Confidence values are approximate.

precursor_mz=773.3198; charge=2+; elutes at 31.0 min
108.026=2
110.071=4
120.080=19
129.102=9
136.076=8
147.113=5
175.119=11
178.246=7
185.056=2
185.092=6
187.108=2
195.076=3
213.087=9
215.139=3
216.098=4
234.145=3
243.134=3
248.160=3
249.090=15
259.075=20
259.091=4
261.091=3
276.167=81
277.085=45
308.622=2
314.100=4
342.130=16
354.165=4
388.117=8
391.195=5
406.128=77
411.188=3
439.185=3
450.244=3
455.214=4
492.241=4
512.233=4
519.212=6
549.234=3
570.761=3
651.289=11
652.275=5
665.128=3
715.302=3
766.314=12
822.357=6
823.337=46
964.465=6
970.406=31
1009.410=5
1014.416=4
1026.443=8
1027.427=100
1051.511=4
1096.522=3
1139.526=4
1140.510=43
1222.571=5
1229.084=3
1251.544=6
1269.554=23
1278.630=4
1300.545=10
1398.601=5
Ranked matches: {"M[Oxidation]EELGFGNC[Carbamidomethyl]TN[Deamidated]TR": "very high"}
Error: +1.0 ppm
Matched intensity: 80%
Bonds covered: 12 of 12
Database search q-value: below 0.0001
Precursor neutral mass: 1544.625 Da
Order taken from the database: none
Peak labels:
y1	175.119
y2	276.167
y3	391.195
y4	492.241
y5	652.275
y6	766.314
y7	823.337
y8	970.406
y9	1027.427
y10	1140.510
y10++	570.761
y11	1269.554
y12	1398.601
b2	277.085
b3	406.128
b4	519.212
y9-H2O	1009.410
y11-H2O	1251.544
b2-CH4SO	213.087
b2-H2O	259.075
b3-CH4SO	342.130
b3-H2O	388.117
b4-CH4SO	455.214
b5-CH4SO	512.233
a2	249.090
int EL-CO	215.139
int EL	243.134
int EE	259.091
immonium F	120.080

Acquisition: Derived from Prevotella intermedia ATCC 25611 = DSM 20706. Conditions of this sample: strain: ATCC 25611. enzyme=trypsin. Measured on Orbitrap Fusion Lumos.